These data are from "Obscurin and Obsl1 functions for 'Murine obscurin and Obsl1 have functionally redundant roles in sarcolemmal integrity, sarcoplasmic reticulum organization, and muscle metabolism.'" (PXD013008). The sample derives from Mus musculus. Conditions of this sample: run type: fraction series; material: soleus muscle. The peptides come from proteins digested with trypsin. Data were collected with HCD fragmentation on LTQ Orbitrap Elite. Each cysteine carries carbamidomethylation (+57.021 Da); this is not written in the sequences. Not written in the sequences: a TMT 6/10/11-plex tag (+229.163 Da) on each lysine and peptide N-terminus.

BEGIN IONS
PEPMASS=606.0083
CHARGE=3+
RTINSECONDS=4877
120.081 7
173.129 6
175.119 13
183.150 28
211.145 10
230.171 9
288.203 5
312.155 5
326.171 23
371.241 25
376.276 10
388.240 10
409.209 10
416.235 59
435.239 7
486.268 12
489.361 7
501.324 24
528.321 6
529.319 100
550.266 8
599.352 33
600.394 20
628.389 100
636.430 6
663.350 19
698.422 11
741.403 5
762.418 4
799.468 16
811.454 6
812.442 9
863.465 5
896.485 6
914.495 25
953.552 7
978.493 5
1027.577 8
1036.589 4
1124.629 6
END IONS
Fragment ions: 175.119 y1; 288.203 y2; 435.239 y3; 550.266 y4; 663.350 y5; 762.418 y6; 863.465 y7; 978.493 y8; 416.235 b2; 529.319 b3; 628.389 b4; 953.552 b7; 371.241 y3-CH4SO; 486.268 y4-CH4SO; 599.352 y5-CH4SO; 698.422 y6-CH4SO; 799.468 y7-CH4SO; 914.495 y8-CH4SO; 1027.577 y9-CH4SO; 1124.629 y10-CH4SO; 1036.589 b8-H2O; 388.240 a2; 501.324 a3; 600.394 a4; 183.150 int. PL-CO; 211.145 int. PL; 326.171 int. PLD; 230.171 cleaved tag
Likeliest peptide: GELVPLDTVLDM[+15.9949]LR
Estimated confidence: almost certain
Other contenders: none close
Chemical formula: C77[13C]4H139N18[15N]O25S
Monoisotopic mass: 1815.0015 Da
Matched intensity: 88%
Backbone bonds with an ion: 11 of 13
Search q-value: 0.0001
Order not shown by the fragments: G1-E2, P5-L6